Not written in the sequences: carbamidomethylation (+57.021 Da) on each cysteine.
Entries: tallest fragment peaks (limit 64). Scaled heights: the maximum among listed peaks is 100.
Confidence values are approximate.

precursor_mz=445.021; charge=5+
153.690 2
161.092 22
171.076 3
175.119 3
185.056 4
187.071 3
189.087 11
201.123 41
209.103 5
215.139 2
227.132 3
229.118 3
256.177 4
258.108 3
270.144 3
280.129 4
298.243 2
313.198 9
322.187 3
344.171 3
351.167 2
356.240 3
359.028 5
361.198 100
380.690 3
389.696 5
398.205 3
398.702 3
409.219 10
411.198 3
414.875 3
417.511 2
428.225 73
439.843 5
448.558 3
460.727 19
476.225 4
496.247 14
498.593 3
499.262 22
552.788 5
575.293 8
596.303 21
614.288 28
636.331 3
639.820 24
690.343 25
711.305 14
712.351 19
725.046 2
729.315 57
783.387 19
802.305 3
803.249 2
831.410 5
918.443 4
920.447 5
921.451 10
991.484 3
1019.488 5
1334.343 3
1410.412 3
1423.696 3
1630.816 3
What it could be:
1) RVGDADDITSSLAHAHVDWR: very high, 99%
PTMs: none
Theoretical neutral mass: 2220.0672 Da
Explained intensity: 85%
Cleavages seen: 18 of 19
Protein: Seed maturation protein PM31 (PM31, Q9XET1)
Precursor neutral mass: 2220.069 Da
Residues the ladder does not order: R1-V2
Annotation: 175.119 (y1 +R); 361.198 (y2 +W); 476.225 (y3 +D); 575.293 (y4 +V); 712.351 (y5 +H); 783.387 (y6 +A); 920.447 (y7 +H); 460.727 (y7^2+); 991.484 (y8 +A); 496.247 (y8^2+); 552.788 (y9^2+ +L); 596.303 (y10^2+ +S); 639.820 (y11^2+ +S); 690.343 (y12^2+ +T); 256.177 (b2 +RV); 313.198 (b3 +G); 428.225 (b4 +D); 499.262 (b5 +A); 614.288 (b6 +D); 729.315 (b7 +D); 344.171 (y2-17); 411.198 (b4-17); 711.305 (b7-18); 161.092 (TS-28 internal); 171.076 (TS-18 internal); 187.071 (DA internal); 189.087 (TS internal); 201.123 (SL internal); 209.103 (AH internal); 215.139 (IT internal); 229.118 (DI internal); 322.187 (LAH internal); 409.219 (SLAH internal)

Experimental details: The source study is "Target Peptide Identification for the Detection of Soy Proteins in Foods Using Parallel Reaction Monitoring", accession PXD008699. The analysed material came from Glycine max. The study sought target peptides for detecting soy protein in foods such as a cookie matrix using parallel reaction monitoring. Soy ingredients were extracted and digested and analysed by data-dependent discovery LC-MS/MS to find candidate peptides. The sample: material: seed (soy ingredient); extract: Tris-HCl urea DTT PVPP buffer, tryptic digest. Proteolytic enzyme: trypsin. Note that the data were acquired on Q Exactive with HCD fragmentation.